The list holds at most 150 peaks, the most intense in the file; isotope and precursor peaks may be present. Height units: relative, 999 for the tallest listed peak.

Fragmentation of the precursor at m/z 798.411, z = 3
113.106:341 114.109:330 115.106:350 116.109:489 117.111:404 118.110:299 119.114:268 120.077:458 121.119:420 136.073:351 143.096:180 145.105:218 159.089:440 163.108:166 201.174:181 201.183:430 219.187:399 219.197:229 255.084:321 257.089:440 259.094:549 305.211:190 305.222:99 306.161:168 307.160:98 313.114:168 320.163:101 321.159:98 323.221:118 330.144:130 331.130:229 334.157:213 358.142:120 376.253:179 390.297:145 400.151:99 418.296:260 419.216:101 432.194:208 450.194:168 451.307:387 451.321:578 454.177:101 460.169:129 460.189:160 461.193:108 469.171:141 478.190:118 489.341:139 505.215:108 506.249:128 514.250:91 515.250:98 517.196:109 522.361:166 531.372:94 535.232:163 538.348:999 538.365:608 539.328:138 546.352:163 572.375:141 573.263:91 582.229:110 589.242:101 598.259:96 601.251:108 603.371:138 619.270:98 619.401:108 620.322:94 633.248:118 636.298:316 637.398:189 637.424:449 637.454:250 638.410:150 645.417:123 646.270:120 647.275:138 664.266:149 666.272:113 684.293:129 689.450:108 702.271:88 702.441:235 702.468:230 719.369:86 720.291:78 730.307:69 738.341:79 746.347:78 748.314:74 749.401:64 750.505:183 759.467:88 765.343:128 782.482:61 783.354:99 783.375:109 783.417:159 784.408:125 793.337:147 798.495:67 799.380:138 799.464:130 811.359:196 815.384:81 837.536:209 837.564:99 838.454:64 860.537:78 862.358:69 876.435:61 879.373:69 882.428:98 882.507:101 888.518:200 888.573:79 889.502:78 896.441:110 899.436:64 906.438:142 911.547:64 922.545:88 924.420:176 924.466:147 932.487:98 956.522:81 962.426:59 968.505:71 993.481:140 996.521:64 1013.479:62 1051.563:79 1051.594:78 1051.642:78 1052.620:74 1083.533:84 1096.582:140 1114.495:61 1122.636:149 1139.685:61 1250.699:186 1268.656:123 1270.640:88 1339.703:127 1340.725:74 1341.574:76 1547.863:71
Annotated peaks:
m/z 451.32: y(1)
m/z 538.35: y(2)
m/z 637.42: y(3)
m/z 750.51: y(4)
m/z 837.54: y(5)
m/z 1052.62: y(7)
m/z 331.13: b(4)
m/z 478.19: b(5)
m/z 664.27: b(6)
m/z 924.42: b(8)
m/z 1341.57: b(13)
m/z 619.40: y(3)-H2O
m/z 783.42: y(13)-NH3++
m/z 1051.56: y(17)-H2O++
m/z 313.11: b(4)-H2O
m/z 460.19: b(5)-H2O
m/z 646.27: b(6)-H2O
m/z 793.34: b(7)-H2O
m/z 159.09: imm(W)
m/z 305.21: cleaved tag
m/z 113.11: tag reporter
m/z 114.11: tag reporter
m/z 115.11: tag reporter
m/z 116.11: tag reporter
m/z 117.11: tag reporter
m/z 118.11: tag reporter
m/z 119.11: tag reporter
m/z 121.12: tag reporter
Top hit: EGSGFWFLSTGGDSQSLVSK[+304.2054]
How sure: 90%
Intensity explained: 31%

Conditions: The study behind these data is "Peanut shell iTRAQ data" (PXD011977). Taxon: Arachis hypogaea. The sample: run type: fraction series; material: shell; extract: high-pH reversed-phase peptide fraction; itraq channels: mixed treatment conditions. Proteins were digested with trypsin. Instrument | TripleTOF 5600.